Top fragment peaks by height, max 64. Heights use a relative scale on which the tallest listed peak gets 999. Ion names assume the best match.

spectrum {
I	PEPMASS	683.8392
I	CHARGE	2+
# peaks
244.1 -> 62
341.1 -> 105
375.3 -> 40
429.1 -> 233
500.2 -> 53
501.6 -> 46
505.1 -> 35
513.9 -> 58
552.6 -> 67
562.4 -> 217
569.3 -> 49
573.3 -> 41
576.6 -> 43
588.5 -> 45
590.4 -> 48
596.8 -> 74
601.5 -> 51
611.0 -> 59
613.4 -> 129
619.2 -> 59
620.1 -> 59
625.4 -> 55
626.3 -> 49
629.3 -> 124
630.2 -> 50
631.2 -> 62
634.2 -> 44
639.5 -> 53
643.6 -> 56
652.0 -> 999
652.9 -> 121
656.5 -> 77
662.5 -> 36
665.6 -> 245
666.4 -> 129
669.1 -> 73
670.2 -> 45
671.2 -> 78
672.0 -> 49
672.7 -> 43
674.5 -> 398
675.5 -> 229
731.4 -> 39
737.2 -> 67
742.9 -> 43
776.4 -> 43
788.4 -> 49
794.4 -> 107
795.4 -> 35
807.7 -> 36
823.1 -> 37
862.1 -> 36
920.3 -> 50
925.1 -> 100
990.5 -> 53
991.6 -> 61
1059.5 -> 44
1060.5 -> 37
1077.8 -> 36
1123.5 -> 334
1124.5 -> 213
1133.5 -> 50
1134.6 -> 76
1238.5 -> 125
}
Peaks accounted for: 794.4 -> y8, 513.9 -> y10++, 1123.5 -> y11, 562.4 -> y11++, 1238.5 -> y12, 244.1 -> b2, 341.1 -> b3, 573.3 -> b5, 731.4 -> b7, 1133.5 -> b11, 776.4 -> y8-H2O, 674.5 -> prec-H2O++, 795.4 -> y8 iso1, 1124.5 -> y11 iso1
Candidate: KDPTMSAM[Oxidation]AALSK 0.98
Elemental formula: C56H99N15O20S2
Calculated mass: 1365.6632 Da
Precursor error: +0.5 ppm
Intensity explained: 29%
Cleavages seen: 6 of 12
Measured neutral mass: 1365.664 Da

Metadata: Organisms in this study: Bathymodiolus thermophilus and Bathymodiolus azoricus. Digestion protease: trypsin. Fragment m/z values are accurate only to about 0.5.